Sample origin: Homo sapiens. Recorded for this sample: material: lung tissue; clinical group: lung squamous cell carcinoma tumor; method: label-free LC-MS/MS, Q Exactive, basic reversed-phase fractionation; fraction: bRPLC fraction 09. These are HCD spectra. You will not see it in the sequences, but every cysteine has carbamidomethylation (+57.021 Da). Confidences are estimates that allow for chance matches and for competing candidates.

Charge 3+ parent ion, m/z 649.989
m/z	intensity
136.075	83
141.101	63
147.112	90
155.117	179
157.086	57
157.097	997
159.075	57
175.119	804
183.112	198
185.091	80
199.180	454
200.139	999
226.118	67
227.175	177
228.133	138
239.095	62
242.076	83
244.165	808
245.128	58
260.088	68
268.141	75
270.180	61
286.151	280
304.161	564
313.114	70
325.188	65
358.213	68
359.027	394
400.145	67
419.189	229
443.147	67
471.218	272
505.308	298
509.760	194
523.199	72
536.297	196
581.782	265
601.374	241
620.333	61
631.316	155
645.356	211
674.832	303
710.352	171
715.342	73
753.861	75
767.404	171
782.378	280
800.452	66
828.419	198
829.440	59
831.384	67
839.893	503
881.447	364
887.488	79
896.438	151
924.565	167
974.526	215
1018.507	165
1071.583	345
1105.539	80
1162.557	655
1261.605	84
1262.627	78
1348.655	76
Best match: (carb)-LLDGSASVGSHNFDTTKR, confident
Elemental formula: C81H130N26O30
Calculated monoisotopic mass: 1946.9446 Da
Matched intensity: 44%
Bonds covered: 15 of 17
Residues the ladder does not order: T15-K17
Labelled peaks:
- 157.097: b1
- 159.075: internal-SA
- 175.119: y1
- 242.076: internal-DGS-H2O
- 260.088: internal-DGS
- 270.180: b2
- 505.308: y4
- 509.760: y8^2
- 581.782: y10^2
- 620.333: y5
- 631.316: y11^2
- 674.832: y12^2
- 710.352: y13^2
- 753.861: y14^2
- 767.404: y6
- 782.378: y15^2
- 831.384: y16-NH3^2
- 839.893: y16^2
- 881.447: y7
- 896.438: y17^2
- 1018.507: y8
- 1105.539: y9
- 1162.557: y10
- 1348.655: y12